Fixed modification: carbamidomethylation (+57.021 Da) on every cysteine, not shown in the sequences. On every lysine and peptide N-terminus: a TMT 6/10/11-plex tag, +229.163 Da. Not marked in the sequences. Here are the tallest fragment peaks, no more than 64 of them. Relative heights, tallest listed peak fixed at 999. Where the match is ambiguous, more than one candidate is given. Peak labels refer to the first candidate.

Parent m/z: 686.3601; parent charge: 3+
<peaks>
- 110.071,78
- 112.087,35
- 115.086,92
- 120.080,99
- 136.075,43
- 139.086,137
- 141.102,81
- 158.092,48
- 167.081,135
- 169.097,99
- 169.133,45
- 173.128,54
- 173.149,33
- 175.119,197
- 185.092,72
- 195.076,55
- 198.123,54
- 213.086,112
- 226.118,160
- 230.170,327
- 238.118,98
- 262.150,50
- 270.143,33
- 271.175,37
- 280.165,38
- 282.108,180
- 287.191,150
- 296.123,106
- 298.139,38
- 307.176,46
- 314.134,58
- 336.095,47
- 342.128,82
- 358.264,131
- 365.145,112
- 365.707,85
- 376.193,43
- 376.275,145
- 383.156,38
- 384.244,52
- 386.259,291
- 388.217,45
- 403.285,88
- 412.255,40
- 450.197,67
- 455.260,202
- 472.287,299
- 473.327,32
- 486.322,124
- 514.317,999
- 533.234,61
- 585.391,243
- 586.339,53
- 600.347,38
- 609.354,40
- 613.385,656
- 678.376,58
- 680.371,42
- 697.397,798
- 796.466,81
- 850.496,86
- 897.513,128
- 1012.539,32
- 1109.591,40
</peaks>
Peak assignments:
112.087 → immonium R-NH3
141.102 → internal-PA-CO
158.092 → y1-NH3
167.081 → internal-PS-H2O
169.097 → internal-PA
175.119 → y1
185.092 → internal-PS
198.123 → internal-PQ-CO
213.086 → internal-PD
226.118 → internal-PQ
230.170 → tag ion
271.175 → y2-NH3
287.191 → b1
296.123 → internal-PDT-H2O
314.134 → internal-PDT
336.095 → internal-PAS[Phospho]
358.264 → a2
386.259 → b2
455.260 → y4-NH3
472.287 → y4
486.322 → a3
514.317 → b3
585.391 → a4
600.347 → y5
613.385 → b4
680.371 → y6-NH3
697.397 → y6
796.466 → y7
850.496 → b7-H3PO4
897.513 → y8
1012.539 → y9
1109.591 → y10
Likeliest peptide: GVQVPAS[Phospho]PDTVPQPSLR
Assignment confidence: 0.99
Next best: n/a
Mods: phosphorylation on S7
Formula: C84[13C]4H147N23[15N]O30P
Monoisotopic mass: 2056.0557 Da
Precursor mass error: +1.3 ppm
Share of listed intensity explained: 73%
Bond coverage: 12 of 16
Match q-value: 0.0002
Protein: Protein Jade-3 (JADE3, Q92613)
Protein positions: 79-95
Measured neutral mass: 2056.058 Da
Order not shown by the fragments: P5-S7, P14-L16

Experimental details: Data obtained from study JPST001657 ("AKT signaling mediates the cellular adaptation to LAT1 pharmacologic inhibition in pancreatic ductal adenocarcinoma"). Sample organism: Homo sapiens. Proteins were proteolysed with trypsin. The mass spectrometer used for acquisition was Q Exactive.